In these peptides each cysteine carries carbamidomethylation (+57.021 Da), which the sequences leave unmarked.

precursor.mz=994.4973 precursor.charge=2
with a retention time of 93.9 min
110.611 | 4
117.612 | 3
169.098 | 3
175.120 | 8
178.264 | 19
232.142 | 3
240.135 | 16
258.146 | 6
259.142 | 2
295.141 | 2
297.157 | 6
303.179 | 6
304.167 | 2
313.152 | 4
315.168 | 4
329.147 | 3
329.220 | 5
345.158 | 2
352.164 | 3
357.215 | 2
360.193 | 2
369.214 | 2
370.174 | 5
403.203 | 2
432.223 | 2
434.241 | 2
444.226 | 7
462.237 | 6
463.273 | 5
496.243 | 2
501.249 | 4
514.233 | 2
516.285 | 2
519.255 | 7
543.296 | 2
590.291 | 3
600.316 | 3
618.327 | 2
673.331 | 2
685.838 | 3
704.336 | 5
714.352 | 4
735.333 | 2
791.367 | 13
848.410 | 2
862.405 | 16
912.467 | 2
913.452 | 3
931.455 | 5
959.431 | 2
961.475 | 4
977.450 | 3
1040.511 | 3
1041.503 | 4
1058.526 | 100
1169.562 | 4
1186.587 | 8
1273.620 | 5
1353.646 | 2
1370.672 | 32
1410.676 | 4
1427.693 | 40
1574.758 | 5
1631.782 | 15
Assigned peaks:
- 175.120: y1
- 232.142: y2
- 303.179: y3
- 432.223: y4
- 519.255: y5
- 590.291: y6
- 704.336: y7
- 791.367: y8
- 862.405: y9
- 961.475: y10
- 1058.526: y11
- 1186.587: y12
- 1273.620: y13
- 1370.672: y14
- 685.838: y14 2+
- 1427.693: y15
- 714.352: y15 2+
- 1574.758: y16
- 1631.782: y17
- 258.146: b3
- 357.215: b4
- 618.327: b7
- 501.249: y5-H2O
- 1040.511: y11-H2O
- 1041.503: y11-NH3
- 1169.562: y12-NH3
- 1353.646: y14-NH3
- 1410.676: y15-NH3
- 169.098: b2-H2O
- 240.135: b3-H2O
- 543.296: b6-H2O
- 600.316: b7-H2O
- 912.467: b10-H2O
- 913.452: b10-NH3
- 329.220: a4
- 295.141: PSQ-H2O internal
- 304.167: VGF internal
- 313.152: PSQ internal
- 315.168: SAVG internal
- 370.174: GPSQ internal
Possible sequences:
1. VSAVGFGPSQPVASNASEAGR [secure]
Modifications: none
Chemical formula: C84H134N26O30
Precursor mass error: +2.1 ppm
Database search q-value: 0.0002
Protein match: Outer membrane lipoprotein (ompA, Q2K6F8)
Position in protein: 185-205
Taxon: Rhizobium etli

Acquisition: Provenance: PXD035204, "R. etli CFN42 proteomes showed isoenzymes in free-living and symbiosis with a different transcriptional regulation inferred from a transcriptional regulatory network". Material from Rhizobium etli CFN 42 was analysed. Sample details: strain: CFN42; material: bacteroids from root nodules; setting: symbiosis with Phaseolus vulgaris; time: 18 days post-inoculation. Protease for the digest: trypsin. Peptides were fragmented with HCD and the spectra were recorded on LTQ.